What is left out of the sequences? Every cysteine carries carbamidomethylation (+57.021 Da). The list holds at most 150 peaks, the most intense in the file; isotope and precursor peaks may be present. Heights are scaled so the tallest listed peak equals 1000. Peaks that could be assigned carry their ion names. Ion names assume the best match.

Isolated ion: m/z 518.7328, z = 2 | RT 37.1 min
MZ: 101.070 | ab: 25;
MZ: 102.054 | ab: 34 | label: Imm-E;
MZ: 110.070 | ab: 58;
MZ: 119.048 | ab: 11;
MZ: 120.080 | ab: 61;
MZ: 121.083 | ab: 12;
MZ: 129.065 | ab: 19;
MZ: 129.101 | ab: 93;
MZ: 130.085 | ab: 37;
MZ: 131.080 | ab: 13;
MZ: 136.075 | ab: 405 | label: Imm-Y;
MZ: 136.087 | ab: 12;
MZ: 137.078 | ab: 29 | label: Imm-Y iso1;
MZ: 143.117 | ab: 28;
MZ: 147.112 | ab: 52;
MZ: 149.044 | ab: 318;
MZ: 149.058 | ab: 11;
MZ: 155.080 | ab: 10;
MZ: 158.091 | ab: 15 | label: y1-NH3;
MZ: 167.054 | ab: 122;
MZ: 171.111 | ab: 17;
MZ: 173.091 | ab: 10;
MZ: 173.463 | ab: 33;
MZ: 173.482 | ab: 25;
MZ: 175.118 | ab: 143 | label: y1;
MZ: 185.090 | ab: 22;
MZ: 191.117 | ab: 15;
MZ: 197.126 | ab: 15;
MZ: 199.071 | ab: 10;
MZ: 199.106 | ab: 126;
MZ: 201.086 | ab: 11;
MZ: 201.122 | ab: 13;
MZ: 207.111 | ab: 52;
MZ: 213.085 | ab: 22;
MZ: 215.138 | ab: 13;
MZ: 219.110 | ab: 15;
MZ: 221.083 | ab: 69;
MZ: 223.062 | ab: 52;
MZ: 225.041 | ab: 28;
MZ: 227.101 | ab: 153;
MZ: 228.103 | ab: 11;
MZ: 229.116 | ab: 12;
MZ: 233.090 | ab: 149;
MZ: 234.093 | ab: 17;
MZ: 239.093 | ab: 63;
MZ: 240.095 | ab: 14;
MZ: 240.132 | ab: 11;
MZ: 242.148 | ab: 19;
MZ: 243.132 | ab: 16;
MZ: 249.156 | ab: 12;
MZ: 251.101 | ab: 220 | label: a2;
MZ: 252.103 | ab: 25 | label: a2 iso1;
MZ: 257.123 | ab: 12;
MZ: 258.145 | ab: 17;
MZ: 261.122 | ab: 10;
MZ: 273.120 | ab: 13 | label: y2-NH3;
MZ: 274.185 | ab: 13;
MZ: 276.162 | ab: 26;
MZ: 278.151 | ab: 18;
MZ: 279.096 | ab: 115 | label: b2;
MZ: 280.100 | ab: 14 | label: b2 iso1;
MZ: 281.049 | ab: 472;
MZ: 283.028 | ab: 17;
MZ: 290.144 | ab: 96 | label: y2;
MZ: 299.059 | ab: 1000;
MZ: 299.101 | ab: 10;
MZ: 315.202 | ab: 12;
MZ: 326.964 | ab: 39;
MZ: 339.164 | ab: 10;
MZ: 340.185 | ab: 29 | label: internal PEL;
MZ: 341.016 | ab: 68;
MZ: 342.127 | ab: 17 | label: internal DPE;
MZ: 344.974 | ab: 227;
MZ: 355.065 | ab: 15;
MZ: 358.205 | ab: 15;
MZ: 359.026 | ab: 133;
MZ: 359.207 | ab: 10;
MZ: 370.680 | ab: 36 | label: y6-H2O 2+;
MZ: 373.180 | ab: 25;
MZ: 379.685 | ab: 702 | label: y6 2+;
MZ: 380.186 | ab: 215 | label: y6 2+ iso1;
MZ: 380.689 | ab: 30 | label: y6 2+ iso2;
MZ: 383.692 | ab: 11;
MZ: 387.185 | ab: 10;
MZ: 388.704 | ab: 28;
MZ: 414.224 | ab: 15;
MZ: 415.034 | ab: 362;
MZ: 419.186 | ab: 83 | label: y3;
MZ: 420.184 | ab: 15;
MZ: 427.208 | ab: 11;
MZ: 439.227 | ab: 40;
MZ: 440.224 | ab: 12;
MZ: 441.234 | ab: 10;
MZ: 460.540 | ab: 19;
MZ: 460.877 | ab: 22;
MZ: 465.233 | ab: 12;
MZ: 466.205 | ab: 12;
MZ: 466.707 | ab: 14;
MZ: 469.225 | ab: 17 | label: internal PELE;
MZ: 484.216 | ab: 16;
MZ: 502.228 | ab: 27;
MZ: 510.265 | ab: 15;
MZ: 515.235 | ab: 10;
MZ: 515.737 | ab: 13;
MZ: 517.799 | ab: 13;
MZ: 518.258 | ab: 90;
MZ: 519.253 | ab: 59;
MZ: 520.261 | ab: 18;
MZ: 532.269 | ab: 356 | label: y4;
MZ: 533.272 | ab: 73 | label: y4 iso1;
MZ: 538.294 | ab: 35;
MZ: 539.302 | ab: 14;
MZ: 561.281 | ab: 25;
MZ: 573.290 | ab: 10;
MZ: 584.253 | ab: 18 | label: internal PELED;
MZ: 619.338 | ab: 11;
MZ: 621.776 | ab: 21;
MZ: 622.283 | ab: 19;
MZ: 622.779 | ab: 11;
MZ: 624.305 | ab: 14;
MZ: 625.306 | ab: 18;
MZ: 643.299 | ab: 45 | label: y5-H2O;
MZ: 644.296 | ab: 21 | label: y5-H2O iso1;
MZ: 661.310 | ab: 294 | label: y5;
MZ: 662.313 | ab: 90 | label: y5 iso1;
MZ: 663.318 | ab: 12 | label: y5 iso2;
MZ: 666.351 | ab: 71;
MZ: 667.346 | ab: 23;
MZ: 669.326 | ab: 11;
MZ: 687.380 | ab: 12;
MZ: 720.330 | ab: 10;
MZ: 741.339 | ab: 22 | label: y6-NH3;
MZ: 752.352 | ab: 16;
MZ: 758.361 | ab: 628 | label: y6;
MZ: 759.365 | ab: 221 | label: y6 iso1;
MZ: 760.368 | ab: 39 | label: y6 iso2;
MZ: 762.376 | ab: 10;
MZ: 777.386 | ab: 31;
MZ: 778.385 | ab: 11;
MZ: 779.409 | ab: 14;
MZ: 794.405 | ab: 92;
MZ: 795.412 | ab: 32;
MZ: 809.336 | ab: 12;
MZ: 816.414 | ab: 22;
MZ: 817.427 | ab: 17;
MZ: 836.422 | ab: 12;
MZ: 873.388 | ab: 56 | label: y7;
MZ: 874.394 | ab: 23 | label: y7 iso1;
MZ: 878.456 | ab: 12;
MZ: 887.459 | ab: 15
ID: YDPELEDR
Assignment confidence: 99%
Alternative assignments: -
Modifications: none
Elemental formula: C44H65N11O18
Precursor error: +0.1 ppm
Backbone bonds with an ion: 7 of 7
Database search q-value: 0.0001
Precursor neutral mass: 1035.451 Da
Residues whose order the peaks leave open: none

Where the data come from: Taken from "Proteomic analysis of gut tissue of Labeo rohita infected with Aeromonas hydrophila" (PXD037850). Sample origin: Labeo rohita. Recorded for this sample: material: intestine tissue; treatment: vehicle (PBS injection); time: 48 hours post infection. The digestion used trypsin. For these measurements the instrument was Orbitrap Fusion and fragmentation was done by HCD.